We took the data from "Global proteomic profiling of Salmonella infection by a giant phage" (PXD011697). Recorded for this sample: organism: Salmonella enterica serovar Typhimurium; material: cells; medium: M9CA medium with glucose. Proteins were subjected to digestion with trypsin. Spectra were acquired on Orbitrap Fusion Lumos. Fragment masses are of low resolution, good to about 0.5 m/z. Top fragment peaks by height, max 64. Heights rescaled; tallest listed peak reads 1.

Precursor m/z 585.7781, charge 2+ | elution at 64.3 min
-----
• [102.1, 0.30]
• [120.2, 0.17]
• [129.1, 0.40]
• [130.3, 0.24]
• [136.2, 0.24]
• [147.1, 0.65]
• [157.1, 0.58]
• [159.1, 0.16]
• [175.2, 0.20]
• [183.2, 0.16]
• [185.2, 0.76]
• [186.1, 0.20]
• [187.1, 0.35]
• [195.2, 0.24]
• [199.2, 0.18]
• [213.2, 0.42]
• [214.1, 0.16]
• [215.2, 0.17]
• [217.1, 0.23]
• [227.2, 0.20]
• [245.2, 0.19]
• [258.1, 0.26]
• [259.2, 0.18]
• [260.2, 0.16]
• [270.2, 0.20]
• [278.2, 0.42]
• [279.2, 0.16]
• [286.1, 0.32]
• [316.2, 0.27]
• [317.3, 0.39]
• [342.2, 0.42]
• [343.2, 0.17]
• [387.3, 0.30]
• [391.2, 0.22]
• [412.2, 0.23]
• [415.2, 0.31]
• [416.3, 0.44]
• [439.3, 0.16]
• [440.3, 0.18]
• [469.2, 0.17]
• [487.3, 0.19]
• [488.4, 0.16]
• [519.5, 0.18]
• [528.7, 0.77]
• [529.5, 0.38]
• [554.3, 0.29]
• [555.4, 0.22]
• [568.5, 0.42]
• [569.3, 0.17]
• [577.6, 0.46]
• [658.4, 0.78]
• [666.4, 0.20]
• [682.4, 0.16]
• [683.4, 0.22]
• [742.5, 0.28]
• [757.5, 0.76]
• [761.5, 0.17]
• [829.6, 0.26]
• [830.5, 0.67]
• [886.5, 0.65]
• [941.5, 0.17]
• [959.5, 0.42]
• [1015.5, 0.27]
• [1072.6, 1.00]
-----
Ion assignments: 147.1 y1 +K, 278.2 y2 +M, 391.2 y3 +I, 554.3 y4 +Y, 682.4 y5 +Q, 829.6 y6 +F, 415.2 y6++, 213.2 b2 +DP, 342.2 b3 +E, 129.1 y1-H2O, 941.5 y7-NH3, 195.2 b2-H2O, 185.2 a2, 120.2 immonium F, 136.2 immonium Y
Candidate: DPEFQYIMK (99%)
Modified residues: none